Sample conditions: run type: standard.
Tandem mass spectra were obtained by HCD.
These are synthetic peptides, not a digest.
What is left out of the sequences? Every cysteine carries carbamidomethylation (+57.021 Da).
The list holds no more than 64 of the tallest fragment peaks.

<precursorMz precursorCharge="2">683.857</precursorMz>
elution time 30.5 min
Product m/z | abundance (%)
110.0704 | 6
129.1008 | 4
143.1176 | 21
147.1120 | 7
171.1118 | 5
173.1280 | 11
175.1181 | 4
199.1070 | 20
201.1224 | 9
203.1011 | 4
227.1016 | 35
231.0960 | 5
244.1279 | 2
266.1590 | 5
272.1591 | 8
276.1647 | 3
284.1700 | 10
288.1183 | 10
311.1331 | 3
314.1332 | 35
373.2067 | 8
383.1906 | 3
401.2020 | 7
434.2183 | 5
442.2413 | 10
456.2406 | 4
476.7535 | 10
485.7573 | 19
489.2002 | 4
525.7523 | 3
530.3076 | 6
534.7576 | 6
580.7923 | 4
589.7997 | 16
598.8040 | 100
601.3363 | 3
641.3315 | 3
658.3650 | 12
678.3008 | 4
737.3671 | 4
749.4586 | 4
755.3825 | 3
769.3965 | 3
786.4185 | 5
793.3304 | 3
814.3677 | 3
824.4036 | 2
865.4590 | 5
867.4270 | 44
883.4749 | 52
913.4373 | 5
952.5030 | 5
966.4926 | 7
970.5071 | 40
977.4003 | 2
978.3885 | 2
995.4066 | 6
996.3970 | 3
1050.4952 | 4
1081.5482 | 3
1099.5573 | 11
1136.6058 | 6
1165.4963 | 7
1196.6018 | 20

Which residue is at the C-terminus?
Lysine, written K.

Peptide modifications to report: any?
Nope.

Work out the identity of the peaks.
ion	m/z
y1	147.1120
y2	284.1700
y4	530.3076
y6	658.3650
y7	786.4185
y8	883.4749
y8++	442.2413
y9	970.5071
y9++	485.7573
y10	1099.5573
y11	1196.6018
y11++	598.8040
b2	171.1118
y1-H2O	129.1008
y2-H2O	266.1590
y6-NH3	641.3315
y7-NH3	769.3965
y9-H2O	952.5030
y9-H2O++	476.7535
y10-H2O	1081.5482
y11-H2O++	589.7997
a2	143.1176
int PE-CO	199.1070
int PE	227.1016
int PES	314.1332
H immonium	110.0704

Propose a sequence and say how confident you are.
  GIPESPQGAFVHK | 99%

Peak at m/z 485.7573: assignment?
The ion at m/z 485.7573 is y9++, corresponding to the last 9 residues (SPQGAFVHK), charge 2+.